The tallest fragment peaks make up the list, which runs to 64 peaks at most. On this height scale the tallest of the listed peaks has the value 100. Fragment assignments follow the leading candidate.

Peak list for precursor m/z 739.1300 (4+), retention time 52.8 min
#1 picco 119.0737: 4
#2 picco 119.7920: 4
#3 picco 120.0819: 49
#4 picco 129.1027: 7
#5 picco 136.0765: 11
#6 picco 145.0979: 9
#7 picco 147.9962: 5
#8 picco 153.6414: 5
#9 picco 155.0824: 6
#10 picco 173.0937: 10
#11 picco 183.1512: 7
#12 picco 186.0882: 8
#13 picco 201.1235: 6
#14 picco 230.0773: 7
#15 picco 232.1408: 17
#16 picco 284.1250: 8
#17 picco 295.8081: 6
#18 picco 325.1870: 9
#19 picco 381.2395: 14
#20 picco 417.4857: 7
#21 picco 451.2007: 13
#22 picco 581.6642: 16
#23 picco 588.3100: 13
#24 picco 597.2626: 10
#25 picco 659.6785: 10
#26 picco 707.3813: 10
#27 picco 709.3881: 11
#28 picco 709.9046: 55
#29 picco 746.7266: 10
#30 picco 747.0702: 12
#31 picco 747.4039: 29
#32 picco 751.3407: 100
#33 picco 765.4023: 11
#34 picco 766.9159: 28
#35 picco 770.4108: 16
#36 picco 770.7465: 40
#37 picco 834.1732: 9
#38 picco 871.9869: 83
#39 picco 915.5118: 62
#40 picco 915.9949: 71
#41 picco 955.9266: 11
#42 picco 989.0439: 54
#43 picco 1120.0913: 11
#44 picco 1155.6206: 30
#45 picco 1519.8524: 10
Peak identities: y2 +GR 232.1408; y6 588.3100; y13++ 709.9046; y14++ +N 766.9159; y16++ +PL 871.9869; y16+++ 581.6642; y17++ +S 915.5118; y18++ +F 989.0439; y20++ +N(+0.98)F 1120.0913; y20+++ 747.0702; y21++ +A 1155.6206; y21+++ 770.7465; b2 +AT 173.0937; b2-H2O 155.0824; b3-H2O 284.1250; a2 145.0979; internal ND 230.0773; internal PLN 325.1870; F immonium 120.0819; y20+++ M+1 747.4039
Top hit: ATENDIAN(+0.98)FFSPLNPIRVHIDIGADGR
Confidence in the match: likely
Could also be: ATENDIANFFSPLNPIRVHIDIGADGR as its M+1 isotope (long shot)
Neutral mass: 2952.491 Da

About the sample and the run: Species sampled: Homo sapiens. Digestion enzyme: trypsin. Dissociation method: HCD.